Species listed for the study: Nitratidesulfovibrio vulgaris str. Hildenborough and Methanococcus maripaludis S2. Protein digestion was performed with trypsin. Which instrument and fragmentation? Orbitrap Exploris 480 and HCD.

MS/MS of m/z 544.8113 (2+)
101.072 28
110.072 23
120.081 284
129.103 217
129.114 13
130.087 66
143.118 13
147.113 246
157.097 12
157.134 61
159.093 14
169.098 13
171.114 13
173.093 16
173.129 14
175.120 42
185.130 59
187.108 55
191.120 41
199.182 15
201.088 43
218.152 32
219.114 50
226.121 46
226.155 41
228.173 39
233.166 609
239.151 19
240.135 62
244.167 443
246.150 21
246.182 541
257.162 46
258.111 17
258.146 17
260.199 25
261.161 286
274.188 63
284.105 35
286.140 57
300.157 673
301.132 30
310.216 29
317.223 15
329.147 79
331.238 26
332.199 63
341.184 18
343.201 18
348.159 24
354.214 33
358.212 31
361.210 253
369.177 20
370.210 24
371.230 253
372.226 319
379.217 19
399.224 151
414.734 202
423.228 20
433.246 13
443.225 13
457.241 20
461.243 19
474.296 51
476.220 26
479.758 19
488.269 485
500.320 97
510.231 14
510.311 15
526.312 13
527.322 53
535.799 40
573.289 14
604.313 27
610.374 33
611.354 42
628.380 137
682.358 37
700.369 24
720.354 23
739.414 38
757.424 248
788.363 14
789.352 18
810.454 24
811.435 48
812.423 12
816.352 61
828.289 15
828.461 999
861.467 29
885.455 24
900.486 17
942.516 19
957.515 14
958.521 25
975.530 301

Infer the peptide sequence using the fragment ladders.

At charge 2+, a precursor m/z of 544.8113 gives a neutral mass of 1087.608 Da.

We read the y series from the C-terminus, starting from water plus a proton (19.018):
y1 147.113: +128.095 = K
y3 372.226: +225.113 = maybe P + Q; order not shown
y4 500.320: +128.094 = K
y5 628.380: +128.060 = Q
y6 757.424: +129.044 = E
y7 828.461: +71.037 = A
y8 975.530: +147.069 = F
From the last y ion to the whole peptide (MH+): 113.09 = L/I

The b-ion series, read from the N-terminus, with a start of 1.007 (one proton):
b2 261.161: +260.154 = maybe F + L/I; order not shown
b3 332.199: +71.038 = A
b4 461.243: +129.044 = E
b 942.516: +481.273 = an unresolved gap
Subtracting water and the last b ion from MH+: 128.09 = K

Together the steps give LFAEQK[225.113 Da]K, with each open stretch written as its mass. Each L may be isoleucine.

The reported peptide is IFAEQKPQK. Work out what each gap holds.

PQ accounts for the 225.113 gap (calc. 225.111).
The whole peptide comes to 1087.603 Da, against 1087.608 measured.

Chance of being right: 99%
Peak assignments: 101.072 [imm. Q], 120.081 [imm. F], 129.103 [y1-H2O], 130.087 [y1-NH3], 147.113 [y1], 173.093 [int(AE-CO)], 191.120 [int(FA-CO)], 201.088 [int(AE)], 219.114 [int(FA)], 226.121 [int(PQ)], 226.155 [int(KP)], 233.166 [a2], 257.162 [y2-H2O], 258.111 [int(EQ)], 258.146 [y2-NH3], 261.161 [b2], 329.147 [int(AEQ)], 332.199 [b3], 348.159 [int(FAE)], 354.214 [y3-H2O], 370.210 [y6-H2O++], 372.226 [y3], 379.217 [y6++], 414.734 [y7++], 433.246 [a4], 457.241 [int(AEQK)], 461.243 [b4], 476.220 [int(FAEQ)], 479.758 [y8-NH3++], 488.269 [y8++], 500.320 [y4], 611.354 [y5-NH3], 628.380 [y5], 700.369 [b6-NH3], 739.414 [y6-H2O], 757.424 [y6], 810.454 [y7-H2O], 811.435 [y7-NH3], 828.461 [y7], 942.516 [b8], 957.515 [y8-H2O], 975.530 [y8]